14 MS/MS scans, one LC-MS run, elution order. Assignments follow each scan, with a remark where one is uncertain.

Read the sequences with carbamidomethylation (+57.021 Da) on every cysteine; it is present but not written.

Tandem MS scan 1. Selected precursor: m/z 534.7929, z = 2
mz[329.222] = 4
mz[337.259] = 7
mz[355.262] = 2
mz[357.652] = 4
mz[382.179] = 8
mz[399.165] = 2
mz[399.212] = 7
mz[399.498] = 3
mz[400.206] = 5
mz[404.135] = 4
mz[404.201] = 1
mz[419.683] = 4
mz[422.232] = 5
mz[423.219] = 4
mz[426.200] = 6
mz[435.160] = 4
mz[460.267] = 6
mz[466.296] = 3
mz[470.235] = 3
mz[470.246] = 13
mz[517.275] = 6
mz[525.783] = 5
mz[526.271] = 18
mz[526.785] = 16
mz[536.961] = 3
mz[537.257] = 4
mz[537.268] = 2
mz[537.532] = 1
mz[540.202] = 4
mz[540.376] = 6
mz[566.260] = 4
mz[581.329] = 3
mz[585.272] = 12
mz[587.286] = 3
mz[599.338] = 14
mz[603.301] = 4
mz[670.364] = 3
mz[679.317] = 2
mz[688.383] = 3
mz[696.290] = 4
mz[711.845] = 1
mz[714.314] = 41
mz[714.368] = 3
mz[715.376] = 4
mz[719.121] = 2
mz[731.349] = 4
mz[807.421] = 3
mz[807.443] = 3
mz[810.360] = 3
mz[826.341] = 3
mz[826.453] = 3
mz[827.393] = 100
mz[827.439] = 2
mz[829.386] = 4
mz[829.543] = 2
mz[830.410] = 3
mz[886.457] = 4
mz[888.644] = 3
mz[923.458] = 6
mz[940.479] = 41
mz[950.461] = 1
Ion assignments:
y3	399.212
y4	470.246
y5	585.272
y6	714.314
y7	827.393
y8	940.479
b5	599.338
b6	670.364
b7	807.443
y3-NH3	382.179
y7-NH3	810.360
y8-NH3	923.458
b3-H2O	337.259
b4-H2O	466.296
b5-H2O	581.329
precursor-H2O(2+)	525.783
precursor-NH3(2+)	526.271
Ranking:
  KILEDAHSR, near certain, 99%

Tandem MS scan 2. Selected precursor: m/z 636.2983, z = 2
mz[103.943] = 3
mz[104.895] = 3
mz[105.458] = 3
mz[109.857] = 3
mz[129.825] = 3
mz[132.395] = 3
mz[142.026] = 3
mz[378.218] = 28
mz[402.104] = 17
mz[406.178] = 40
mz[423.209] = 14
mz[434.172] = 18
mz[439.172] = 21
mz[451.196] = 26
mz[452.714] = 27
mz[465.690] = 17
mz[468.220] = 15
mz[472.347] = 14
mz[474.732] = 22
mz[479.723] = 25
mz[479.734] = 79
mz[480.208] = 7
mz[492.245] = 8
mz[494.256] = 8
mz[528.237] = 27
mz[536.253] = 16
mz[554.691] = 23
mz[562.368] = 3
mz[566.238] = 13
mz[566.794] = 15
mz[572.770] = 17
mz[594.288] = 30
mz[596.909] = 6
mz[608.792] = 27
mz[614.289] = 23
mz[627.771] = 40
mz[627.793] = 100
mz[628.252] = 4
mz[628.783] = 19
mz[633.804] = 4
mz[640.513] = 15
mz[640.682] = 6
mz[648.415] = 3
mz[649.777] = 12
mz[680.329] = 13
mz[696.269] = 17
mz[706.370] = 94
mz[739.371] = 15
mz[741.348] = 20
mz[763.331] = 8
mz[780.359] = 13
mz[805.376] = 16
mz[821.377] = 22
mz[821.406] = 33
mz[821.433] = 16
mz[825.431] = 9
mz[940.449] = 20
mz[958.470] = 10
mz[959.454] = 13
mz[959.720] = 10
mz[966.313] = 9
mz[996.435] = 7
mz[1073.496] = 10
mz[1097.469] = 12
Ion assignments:
y4	492.245
y6	706.370
y7	821.406
y8	958.470
y8(2+)	479.734
b5	451.196
b6	566.238
b8	780.359
b10	996.435
b11	1097.469
y8-H2O	940.449
y9-NH3(2+)	528.237
b5-NH3	434.172
b8-NH3	763.331
a5	423.209
precursor-NH3(2+)	627.793
Ranking:
  GAANHDLTDTTR, near certain, 99%

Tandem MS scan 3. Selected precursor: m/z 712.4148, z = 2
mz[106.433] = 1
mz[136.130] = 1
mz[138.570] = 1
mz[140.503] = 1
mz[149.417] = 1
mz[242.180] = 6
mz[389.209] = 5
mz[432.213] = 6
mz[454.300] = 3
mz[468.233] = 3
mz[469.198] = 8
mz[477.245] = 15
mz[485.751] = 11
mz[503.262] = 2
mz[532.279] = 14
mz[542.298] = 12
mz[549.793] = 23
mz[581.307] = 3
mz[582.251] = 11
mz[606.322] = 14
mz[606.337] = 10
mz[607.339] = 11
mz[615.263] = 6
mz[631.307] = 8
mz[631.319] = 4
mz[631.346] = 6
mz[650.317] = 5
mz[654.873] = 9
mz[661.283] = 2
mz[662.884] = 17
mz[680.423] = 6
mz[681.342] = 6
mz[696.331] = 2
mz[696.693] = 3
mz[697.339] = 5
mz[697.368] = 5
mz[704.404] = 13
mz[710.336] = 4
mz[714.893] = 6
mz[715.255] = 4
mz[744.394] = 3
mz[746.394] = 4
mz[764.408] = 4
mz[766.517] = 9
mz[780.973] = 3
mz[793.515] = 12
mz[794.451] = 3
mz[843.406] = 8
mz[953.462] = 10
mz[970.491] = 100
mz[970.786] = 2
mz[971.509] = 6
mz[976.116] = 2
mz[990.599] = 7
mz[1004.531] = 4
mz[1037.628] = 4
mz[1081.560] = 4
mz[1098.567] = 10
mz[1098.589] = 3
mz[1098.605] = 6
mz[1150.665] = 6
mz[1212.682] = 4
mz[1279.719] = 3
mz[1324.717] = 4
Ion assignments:
y3	389.209
y4	503.262
y5	631.319
y6	744.394
y8	970.491
y8(2+)	485.751
y9	1098.589
y9(2+)	549.793
y10(2+)	606.337
y11(2+)	662.884
b6	680.423
b7	793.515
y8-NH3	953.462
y8-NH3(2+)	477.245
y9-NH3	1081.560
internal PEIQNN	696.331
Ranking:
  VLIKPEIQNNQK, near certain, 99%

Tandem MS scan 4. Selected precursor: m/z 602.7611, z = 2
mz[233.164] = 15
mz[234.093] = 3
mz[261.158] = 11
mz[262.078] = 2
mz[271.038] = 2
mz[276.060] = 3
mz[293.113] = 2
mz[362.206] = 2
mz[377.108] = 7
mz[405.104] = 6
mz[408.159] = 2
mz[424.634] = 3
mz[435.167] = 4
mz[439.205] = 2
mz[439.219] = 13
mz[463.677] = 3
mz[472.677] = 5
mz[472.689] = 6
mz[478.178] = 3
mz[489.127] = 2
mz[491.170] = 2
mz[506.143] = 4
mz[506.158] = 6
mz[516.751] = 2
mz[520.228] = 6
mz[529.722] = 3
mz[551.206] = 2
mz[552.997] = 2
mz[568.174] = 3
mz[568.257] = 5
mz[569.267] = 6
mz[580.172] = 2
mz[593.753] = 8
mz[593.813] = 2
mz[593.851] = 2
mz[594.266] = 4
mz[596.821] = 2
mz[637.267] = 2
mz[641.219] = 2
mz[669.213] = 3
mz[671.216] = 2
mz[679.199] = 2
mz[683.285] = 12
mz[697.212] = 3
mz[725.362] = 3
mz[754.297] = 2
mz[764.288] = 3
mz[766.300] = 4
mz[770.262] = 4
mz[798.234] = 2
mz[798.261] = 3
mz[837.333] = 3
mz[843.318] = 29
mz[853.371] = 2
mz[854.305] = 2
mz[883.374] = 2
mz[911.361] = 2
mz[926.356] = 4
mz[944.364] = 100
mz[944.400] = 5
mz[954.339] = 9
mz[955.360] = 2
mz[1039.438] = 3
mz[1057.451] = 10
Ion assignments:
y3	439.219
y4	568.257
y5	683.285
y6	843.318
y7	944.364
y7(2+)	472.689
y8	1057.451
b2	261.158
b3	362.206
b5	637.267
b6	766.300
y7-H2O	926.356
y7-H2O(2+)	463.677
y8-H2O	1039.438
y8-H2O(2+)	520.228
b7-H2O	911.361
a2	233.164
precursor-H2O(2+)	593.753
internal EY	293.113
internal TCD	377.108
internal CDE	405.104
internal TCDE	506.158
Ranking:
  FLTCDEYEK, near certain, 99%

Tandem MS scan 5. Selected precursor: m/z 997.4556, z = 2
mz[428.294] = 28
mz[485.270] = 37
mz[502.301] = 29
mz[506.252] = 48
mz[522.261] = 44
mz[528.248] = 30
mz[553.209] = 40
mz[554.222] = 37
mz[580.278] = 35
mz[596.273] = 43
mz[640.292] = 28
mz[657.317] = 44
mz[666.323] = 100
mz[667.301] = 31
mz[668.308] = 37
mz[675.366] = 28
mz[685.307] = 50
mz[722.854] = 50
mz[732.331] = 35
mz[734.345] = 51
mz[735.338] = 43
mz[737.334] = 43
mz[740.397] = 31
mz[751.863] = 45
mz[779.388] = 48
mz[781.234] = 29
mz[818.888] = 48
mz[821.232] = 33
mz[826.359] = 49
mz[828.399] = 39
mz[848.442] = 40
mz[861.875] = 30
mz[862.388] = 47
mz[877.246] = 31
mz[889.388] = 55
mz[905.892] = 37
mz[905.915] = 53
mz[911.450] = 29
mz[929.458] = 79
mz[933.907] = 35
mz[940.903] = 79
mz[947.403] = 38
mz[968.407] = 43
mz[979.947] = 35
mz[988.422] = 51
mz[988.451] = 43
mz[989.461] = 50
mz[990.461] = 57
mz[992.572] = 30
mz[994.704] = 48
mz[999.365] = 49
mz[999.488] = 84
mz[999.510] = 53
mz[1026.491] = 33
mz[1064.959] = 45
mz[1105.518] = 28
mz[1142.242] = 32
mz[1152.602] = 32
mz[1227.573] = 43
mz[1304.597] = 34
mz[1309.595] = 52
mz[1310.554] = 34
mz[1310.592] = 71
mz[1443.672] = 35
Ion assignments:
y4	428.294
y9	911.450
y10	1026.491
y13	1309.595
y16(2+)	861.875
y18(2+)	940.903
b5	522.261
b6	685.307
b6-H2O	667.301
a6	657.317
precursor-H2O(2+)	988.451
y13 iso1	1310.592
Ranking:
  IASSYYPEGDGDSSHLPAK, very likely, 90%

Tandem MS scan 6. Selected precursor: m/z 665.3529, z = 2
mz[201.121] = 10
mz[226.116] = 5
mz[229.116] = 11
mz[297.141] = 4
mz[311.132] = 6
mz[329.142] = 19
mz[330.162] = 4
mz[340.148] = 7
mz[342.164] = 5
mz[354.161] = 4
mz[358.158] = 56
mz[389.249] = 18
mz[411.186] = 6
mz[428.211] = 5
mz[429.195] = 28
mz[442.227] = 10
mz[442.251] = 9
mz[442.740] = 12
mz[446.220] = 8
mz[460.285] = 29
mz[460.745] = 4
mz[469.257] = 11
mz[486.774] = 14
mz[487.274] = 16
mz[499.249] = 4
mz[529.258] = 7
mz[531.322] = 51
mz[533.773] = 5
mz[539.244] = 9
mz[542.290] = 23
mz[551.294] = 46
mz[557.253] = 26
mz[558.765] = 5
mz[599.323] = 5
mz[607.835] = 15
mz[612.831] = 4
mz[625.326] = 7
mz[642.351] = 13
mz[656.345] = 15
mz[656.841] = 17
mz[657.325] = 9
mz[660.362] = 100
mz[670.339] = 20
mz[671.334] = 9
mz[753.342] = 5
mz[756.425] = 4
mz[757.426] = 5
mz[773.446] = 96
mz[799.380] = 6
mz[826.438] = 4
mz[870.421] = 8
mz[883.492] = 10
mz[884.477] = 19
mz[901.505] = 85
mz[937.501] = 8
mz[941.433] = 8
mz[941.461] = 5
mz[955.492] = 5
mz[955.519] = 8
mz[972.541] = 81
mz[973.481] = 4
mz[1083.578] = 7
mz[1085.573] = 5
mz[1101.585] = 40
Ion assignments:
y4	531.322
y5	660.362
y6	773.446
y7	901.505
y8	972.541
y8(2+)	486.774
y9	1101.585
y9(2+)	551.294
b2	229.116
b3	358.158
b4	429.195
b5	557.253
b6	670.339
b7	799.380
y5-H2O	642.351
y6-NH3	756.425
y7-H2O	883.492
y7-NH3	884.477
y7-H2O(2+)	442.251
y7-NH3(2+)	442.740
y8-NH3	955.519
y9-H2O	1083.578
y9-H2O(2+)	542.290
b3-H2O	340.148
b4-H2O	411.186
b5-H2O	539.244
a2	201.121
a3	330.162
a5	529.258
precursor-H2O(2+)	656.345
precursor-NH3(2+)	656.841
internal EAQ-H2O	311.132
internal EAQ	329.142
internal VEAQ	428.211
internal EAQL	442.227
y8(2+) iso1	487.274
Ranking:
  EVEAQLEEVRK, near certain, 99%

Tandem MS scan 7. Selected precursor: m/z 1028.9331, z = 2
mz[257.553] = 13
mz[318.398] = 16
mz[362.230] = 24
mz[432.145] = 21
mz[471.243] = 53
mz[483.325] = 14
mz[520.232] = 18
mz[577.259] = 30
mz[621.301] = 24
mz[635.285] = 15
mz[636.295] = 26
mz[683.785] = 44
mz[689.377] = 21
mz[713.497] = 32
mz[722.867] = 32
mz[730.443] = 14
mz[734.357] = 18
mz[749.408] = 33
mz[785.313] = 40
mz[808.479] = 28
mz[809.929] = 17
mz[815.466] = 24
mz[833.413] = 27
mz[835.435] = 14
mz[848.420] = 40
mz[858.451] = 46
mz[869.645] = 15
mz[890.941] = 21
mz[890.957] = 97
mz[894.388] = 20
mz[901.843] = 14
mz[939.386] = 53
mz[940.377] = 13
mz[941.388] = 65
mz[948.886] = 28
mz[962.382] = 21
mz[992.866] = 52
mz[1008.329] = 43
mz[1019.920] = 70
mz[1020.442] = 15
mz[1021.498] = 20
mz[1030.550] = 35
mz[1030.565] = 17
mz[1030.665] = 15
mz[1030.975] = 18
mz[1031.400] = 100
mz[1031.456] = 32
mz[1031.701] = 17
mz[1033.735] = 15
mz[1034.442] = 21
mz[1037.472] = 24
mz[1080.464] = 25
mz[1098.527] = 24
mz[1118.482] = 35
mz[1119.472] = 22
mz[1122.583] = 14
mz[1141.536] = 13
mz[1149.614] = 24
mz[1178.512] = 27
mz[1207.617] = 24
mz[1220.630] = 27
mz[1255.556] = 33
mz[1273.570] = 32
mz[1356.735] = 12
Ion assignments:
y5	635.285
y6	734.357
y7	894.388
y8	1031.456
y9	1118.482
y10	1255.556
b3	432.145
b7	939.386
y11-NH3(2+)	683.785
b6-NH3	785.313
precursor-H2O(2+)	1019.920
precursor-NH3(2+)	1020.442
Ranking:
  [+42.0106]-MEEELQHSHCVNCVSR, very likely, 90%

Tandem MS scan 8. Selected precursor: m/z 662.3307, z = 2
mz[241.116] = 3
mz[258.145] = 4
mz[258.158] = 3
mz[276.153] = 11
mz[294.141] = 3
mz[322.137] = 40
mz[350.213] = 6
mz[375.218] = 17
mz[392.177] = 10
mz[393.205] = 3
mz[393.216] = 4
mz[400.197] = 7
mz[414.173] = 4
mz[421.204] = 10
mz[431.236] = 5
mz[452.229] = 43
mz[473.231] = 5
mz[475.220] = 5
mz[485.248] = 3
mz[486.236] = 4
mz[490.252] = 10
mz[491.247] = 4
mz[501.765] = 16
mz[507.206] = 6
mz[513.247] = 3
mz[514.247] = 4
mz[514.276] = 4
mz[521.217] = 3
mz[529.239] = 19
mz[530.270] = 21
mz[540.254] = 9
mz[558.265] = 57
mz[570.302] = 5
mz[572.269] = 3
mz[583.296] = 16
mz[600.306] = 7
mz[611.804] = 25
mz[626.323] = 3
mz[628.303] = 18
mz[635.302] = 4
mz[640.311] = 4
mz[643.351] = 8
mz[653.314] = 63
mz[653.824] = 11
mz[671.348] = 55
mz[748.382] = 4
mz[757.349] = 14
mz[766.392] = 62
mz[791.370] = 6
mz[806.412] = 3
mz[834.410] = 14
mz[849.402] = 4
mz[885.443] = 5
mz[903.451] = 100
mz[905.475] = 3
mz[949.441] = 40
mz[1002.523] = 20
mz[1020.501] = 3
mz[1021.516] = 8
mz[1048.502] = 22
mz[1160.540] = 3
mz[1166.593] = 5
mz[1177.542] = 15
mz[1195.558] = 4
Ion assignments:
y2	276.153
y3	375.218
y4	490.252
y5	653.314
y6	766.392
y7	903.451
y7(2+)	452.229
y8	1002.523
y8(2+)	501.765
y9(2+)	583.296
y10(2+)	611.804
b3	322.137
b4	421.204
b5	558.265
b6	671.348
b7	834.410
b8	949.441
b8(2+)	475.220
b9	1048.502
b10	1177.542
y2-H2O	258.145
y5-H2O	635.302
y6-H2O	748.382
y7-H2O	885.443
b5-H2O	540.254
a3	294.141
a5	530.270
a6	643.351
a7	806.412
a9	1020.501
precursor-NH3(2+)	653.824
internal VHI	350.213
internal IYD	392.177
internal YVH	400.197
internal IYDV	491.247
internal YDVE	507.206
internal HIYD	529.239
Ranking:
  TGYVHIYDVEK, near certain, 99%

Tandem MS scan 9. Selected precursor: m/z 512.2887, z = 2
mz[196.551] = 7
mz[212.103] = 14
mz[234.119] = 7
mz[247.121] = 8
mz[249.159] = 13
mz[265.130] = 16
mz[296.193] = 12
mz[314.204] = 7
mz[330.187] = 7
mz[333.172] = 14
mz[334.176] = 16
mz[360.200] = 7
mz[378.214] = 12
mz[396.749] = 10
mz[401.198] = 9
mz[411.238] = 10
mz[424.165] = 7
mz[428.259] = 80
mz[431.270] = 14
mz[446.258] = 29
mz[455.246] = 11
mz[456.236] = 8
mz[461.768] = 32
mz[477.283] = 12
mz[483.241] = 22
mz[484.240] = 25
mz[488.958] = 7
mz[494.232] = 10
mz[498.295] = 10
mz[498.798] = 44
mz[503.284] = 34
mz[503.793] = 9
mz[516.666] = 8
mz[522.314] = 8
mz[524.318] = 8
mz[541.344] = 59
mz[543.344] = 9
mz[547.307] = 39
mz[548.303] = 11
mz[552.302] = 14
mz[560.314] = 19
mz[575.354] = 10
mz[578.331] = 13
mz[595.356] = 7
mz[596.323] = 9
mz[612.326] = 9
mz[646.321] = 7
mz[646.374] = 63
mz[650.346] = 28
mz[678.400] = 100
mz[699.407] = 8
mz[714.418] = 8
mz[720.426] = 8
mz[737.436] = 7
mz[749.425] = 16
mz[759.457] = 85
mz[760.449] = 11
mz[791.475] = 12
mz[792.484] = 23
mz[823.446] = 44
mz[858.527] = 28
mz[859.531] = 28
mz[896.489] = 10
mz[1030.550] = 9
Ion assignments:
y4	428.259
y5	541.344
y6	678.400
y7	791.475
y8(2+)	461.768
b4	483.241
b5	596.323
y4-NH3	411.238
y5-NH3	524.318
precursor-H2O(2+)	503.284
Ranking:
  TMIHIPGVR, near certain, 99%

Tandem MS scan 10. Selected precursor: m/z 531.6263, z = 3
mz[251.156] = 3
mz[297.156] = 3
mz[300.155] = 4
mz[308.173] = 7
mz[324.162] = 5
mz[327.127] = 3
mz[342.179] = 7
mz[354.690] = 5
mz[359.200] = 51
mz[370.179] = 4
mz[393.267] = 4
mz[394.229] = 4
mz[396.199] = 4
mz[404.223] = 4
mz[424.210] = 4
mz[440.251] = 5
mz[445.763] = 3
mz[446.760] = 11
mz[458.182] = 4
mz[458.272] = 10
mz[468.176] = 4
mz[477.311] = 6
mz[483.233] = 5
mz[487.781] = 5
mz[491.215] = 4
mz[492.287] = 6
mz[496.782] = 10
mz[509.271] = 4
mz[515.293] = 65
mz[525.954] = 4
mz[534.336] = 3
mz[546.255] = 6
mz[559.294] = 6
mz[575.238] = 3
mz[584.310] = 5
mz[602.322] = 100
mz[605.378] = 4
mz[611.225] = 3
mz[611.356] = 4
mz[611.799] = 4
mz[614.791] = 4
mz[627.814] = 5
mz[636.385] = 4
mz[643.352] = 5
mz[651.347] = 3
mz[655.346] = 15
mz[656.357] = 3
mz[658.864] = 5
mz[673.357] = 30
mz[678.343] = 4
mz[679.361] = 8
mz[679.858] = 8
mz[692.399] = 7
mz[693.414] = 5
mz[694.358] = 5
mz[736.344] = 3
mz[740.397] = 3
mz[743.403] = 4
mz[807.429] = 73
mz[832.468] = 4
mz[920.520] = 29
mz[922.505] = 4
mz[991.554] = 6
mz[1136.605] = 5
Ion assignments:
y3	359.200
y4	458.272
y5	515.293
y6	602.322
y7	673.357
b8	807.429
b9	920.520
b10	991.554
y3-NH3	342.179
y6-H2O	584.310
y7-H2O	655.346
precursor-NH3(3+)	525.954
Ranking:
  ALIYTASSLASGVPSR, very likely, 90%

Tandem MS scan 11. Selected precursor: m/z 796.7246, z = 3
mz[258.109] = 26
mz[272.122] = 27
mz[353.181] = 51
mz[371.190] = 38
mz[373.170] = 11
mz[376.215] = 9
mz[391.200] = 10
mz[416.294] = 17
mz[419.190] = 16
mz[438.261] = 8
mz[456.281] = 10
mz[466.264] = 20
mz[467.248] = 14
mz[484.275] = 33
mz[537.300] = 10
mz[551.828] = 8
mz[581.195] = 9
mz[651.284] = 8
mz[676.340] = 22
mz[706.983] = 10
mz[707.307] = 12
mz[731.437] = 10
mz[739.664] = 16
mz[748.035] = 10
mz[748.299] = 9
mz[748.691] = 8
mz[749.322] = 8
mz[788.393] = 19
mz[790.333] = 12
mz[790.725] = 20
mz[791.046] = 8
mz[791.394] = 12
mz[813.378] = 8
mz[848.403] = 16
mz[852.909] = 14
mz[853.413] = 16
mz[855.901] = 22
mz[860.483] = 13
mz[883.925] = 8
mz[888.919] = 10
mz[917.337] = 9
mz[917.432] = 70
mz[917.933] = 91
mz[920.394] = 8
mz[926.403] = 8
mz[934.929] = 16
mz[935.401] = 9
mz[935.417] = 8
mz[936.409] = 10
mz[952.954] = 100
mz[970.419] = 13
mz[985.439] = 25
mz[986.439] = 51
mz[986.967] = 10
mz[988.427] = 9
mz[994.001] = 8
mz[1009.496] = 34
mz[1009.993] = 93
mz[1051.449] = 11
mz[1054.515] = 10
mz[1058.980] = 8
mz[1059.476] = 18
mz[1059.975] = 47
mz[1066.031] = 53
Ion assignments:
y3	416.294
y6	731.437
y7	860.483
y13(2+)	788.393
y14(2+)	852.909
y15(2+)	917.432
y16(2+)	952.954
y17(2+)	1009.496
y18(2+)	1066.031
b2	258.109
b3	371.190
b4	484.275
b3-H2O	353.181
b4-H2O	466.264
b4-NH3	467.248
b5-H2O	537.300
a4	456.281
precursor-H2O(3+)	790.725
precursor-NH3(3+)	791.046
y14(2+) iso1	853.413
y15(2+) iso1	917.933
Ranking:
  EQLLAEEEDDDLKEVTDLRK, very likely, 90%
Apparently also in the isolation window: GDVFTCSVM[+15.9949]HEALHNHYTQK (3+), giving b3 272.122, y3 376.215, b4 419.190, y5 676.340

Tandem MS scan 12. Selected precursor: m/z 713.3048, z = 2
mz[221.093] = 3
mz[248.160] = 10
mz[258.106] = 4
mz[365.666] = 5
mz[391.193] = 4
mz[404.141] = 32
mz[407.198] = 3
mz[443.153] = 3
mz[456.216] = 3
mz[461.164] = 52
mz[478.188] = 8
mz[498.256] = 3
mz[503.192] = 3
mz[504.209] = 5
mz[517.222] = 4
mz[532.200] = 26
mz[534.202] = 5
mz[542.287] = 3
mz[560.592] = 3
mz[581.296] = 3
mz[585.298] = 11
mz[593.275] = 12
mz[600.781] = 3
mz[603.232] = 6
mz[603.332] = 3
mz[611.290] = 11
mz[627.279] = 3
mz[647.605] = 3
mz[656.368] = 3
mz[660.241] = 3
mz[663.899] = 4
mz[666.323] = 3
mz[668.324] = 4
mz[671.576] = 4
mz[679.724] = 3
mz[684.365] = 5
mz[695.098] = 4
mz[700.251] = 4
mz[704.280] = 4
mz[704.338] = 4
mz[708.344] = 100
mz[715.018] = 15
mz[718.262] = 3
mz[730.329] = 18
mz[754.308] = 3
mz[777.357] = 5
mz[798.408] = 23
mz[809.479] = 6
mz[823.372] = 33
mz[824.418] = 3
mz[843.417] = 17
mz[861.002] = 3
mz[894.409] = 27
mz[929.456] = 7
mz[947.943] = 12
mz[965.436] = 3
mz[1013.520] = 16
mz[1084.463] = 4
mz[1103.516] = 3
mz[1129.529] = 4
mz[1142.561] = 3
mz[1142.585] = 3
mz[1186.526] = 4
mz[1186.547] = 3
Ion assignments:
y3	407.198
y5	611.290
y6	708.344
y7	823.372
y8	894.409
y9	965.436
y11(2+)	593.275
b3	404.141
b4	461.164
b5	532.200
b6	603.232
b7	718.262
b4-H2O	443.153
b7-H2O	700.251
internal AAD	258.106
Ranking:
  [-17.0265]-QEYGAADPGFTMR, near certain, 99%

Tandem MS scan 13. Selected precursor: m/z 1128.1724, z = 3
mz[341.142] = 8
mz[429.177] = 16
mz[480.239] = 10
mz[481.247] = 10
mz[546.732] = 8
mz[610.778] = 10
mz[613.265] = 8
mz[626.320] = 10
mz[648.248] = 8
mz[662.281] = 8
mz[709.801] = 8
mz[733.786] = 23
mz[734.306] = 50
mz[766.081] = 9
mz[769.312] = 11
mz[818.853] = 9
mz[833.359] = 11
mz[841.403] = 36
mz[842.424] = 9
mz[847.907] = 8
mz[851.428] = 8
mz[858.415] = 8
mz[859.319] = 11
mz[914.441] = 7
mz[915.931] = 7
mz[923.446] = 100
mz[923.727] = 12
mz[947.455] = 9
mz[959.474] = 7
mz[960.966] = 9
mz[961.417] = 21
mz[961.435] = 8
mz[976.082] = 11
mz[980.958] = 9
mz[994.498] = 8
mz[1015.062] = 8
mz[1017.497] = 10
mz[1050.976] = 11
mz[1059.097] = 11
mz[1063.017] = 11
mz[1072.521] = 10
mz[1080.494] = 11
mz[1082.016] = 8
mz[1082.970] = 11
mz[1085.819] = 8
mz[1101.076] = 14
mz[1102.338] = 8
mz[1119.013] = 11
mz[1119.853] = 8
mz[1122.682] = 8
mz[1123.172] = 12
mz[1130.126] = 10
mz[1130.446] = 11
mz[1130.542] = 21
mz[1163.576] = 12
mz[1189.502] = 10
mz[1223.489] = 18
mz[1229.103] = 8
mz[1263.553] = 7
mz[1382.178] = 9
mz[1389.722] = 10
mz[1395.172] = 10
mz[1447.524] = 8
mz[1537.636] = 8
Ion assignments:
y4	480.239
y7	841.403
y10(2+)	610.778
y16(2+)	923.446
y19(2+)	1080.494
b6	662.281
b9	961.435
b11	1223.489
b14	1537.636
y16-H2O(2+)	914.441
internal PGPINF	626.320
Ranking:
  NPTDAYLDAMMNEAPGPINFTMFLTM[+15.9949]FGEK, toss-up, 55%

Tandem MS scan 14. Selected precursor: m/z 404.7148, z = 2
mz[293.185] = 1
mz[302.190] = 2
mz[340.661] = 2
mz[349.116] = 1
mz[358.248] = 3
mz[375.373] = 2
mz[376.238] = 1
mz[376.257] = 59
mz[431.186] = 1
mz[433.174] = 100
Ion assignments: none made
Ranking: unidentified

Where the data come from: Sample species: Homo sapiens. Proteolysis: trypsin. Acquisition was done on Bruker Daltonics timsTOF series.